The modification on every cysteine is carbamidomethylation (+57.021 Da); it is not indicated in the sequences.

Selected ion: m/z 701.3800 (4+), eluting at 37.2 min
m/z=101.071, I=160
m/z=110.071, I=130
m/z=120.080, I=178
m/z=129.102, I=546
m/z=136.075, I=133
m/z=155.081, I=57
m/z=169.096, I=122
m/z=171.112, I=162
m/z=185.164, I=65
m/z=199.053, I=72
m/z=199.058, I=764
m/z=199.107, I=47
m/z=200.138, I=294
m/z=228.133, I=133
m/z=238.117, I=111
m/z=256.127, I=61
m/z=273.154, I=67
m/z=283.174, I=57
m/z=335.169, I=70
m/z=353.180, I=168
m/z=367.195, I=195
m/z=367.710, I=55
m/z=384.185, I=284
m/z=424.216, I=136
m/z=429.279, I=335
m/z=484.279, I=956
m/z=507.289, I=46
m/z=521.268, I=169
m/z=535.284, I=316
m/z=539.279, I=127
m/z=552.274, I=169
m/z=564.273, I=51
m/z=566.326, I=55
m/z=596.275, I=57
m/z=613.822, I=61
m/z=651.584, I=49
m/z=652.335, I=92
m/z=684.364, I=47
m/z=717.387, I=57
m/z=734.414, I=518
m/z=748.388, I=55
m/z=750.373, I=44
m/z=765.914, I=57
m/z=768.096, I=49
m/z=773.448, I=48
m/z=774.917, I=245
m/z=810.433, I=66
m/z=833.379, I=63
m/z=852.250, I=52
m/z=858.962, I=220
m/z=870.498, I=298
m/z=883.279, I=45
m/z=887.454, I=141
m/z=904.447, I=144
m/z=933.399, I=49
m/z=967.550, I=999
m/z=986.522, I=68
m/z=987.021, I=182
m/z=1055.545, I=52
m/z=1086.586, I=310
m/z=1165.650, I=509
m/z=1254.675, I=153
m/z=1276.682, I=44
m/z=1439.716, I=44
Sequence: AKPPTAPAPPSAPAPSAQPTPPSASVPGKK
ID confidence: fairly high, 90%
Modified residues: none; Elemental formula: C126H204N34O38; Theoretical neutral mass: 2801.5076 Da; Precursor mass error: -5.9 ppm; Intensity explained: 74%; Backbone bonds with an ion: 12 of 29; From protein: Lysine-specific demethylase 6B (KDM6B, O15054); Protein positions: 1044-1073; Protein's organism: Homo sapiens
Ions assigned: imm. Q 101.07; y1-H2O 129.10; internal PG 155.08; internal AP 169.10; internal PT-CO 171.11; internal PT 199.11; b2 200.14; internal PSA-H2O 238.12; internal PSA 256.13; internal PGK 283.17; internal APPS 353.18; internal PPTA 367.20; b8++ 367.71; internal PSAQ 384.19; internal QPTP 424.22; y4 429.28; y10++ 484.28; internal PAPPSA 521.27; b12-NH3++ 535.28; internal PPSASV 539.28; internal PAPSAQ 552.27; b6 566.33; b8-NH3 717.39; b8 734.41; y16-H2O++ 765.91; y8 773.45; y16++ 774.92; y17++ 810.43; y18++ 858.96; y9 870.50; y10 967.55; y21++ 986.52; b12 1086.59; y12 1165.65; b14 1254.68; y13-NH3 1276.68

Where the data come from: Origin (species): Homo sapiens. Protein cleavage by trypsin. The fragments were produced by HCD.